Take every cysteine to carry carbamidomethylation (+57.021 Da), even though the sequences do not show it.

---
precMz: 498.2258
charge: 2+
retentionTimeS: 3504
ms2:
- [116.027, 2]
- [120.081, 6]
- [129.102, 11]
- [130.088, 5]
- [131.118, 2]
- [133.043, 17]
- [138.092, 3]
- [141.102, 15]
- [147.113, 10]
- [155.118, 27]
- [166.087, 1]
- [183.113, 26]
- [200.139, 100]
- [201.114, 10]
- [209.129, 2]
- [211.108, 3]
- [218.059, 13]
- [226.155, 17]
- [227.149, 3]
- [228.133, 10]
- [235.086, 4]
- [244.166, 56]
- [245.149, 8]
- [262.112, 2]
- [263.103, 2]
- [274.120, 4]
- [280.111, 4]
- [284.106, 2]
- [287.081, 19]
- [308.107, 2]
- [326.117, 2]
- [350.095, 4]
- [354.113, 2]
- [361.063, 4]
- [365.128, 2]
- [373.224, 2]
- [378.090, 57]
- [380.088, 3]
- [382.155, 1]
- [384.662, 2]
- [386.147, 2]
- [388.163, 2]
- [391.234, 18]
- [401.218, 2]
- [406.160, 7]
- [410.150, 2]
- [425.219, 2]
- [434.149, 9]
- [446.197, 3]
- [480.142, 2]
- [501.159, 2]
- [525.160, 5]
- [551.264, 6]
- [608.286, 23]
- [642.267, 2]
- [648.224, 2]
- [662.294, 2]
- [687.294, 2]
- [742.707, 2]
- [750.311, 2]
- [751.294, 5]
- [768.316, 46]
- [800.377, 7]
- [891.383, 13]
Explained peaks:
- 120.08: immonium F
- 129.10: y1-H2O
- 130.09: y1-NH3
- 133.04: immonium C(cam)
- 147.11: y1
- 200.14: a2
- 211.11: b2-NH3
- 218.06: internal-CG
- 226.16: y2-H2O
- 228.13: b2
- 244.17: y2
- 274.12: internal-IC
- 280.11: internal-CF-CO
- 308.11: internal-CF
- 365.13: internal-GCF
- 373.22: y3-H2O
- 378.09: internal-CGC
- 384.66: y6(2+)
- 388.16: b3
- 391.23: y3
- 525.16: internal-CGCF
- 551.26: y4
- 608.29: y5
- 751.29: y6-NH3
- 768.32: y6
Best candidate: NICGCFPK
Match probability: 99%
Formula: C42H66N12O12S2
Monoisotopic mass: 994.4365 Da
Precursor error: +0.6 ppm
Residues the ladder does not order: N1-I2

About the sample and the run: In terms of species, the sample is from Cercospora armoraciae. Experimental condition: material: hyphal exudate droplets; medium: potato dextrose agar; time: 20 days growth. Digestion enzyme: trypsin. Spectra were acquired on Orbitrap Fusion Lumos.